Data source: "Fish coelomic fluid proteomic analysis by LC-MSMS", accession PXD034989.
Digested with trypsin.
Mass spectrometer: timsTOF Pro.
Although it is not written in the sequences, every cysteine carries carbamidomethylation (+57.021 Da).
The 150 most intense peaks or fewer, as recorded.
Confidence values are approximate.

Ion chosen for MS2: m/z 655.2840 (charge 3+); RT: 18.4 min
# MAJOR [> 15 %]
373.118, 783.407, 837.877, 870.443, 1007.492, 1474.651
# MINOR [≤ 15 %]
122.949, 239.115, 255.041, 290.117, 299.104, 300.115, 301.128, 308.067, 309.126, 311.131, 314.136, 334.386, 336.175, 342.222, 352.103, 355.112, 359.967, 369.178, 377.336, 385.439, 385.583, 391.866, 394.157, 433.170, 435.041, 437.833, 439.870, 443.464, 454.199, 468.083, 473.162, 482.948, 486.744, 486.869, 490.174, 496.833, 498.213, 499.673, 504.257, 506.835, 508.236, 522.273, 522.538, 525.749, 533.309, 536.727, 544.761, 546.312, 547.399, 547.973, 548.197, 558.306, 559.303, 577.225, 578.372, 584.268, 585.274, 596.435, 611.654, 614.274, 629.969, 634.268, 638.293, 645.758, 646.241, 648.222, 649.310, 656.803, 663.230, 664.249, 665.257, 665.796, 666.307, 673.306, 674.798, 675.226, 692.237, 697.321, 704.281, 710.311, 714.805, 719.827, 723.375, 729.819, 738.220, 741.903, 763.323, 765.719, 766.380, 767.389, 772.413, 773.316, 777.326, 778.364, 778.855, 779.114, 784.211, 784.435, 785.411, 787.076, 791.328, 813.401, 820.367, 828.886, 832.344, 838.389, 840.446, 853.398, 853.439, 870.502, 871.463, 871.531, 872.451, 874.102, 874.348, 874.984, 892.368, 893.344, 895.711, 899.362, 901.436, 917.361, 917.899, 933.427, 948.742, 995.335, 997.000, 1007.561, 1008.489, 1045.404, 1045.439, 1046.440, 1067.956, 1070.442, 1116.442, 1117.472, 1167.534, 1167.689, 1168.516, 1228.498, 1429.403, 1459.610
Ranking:
* ECTVGSYCHSPQQAPSR, probability 99%
Molecular formula: C79H122N26O29S2
Monoisotopic mass: 1962.8312 Da
Explained intensity: 32%
Backbone bonds with an ion: 9 of 16
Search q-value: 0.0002
Precursor neutral mass: 1962.830 Da
Order not fixed by the main ion series: T3-V4, G5-S6, P11-Q12, Q13-R17
Ions assigned: b3-18 at 373.118, y9(2+) at 504.257, y5 at 558.306, y10(2+) at 584.268, y11(2+) at 665.796, y7-17 at 766.380, y7-17 13C at 767.389, y14-18(2+) at 778.364, y14-17(2+) at 778.855, y7 at 783.407, y15-18(2+) at 828.886, y15(2+) at 837.877, y8-17 at 853.398, y8 at 870.443, y16(2+) at 917.899, y9 at 1007.492, y9 13C at 1008.489, y10 at 1167.534, y13 at 1474.651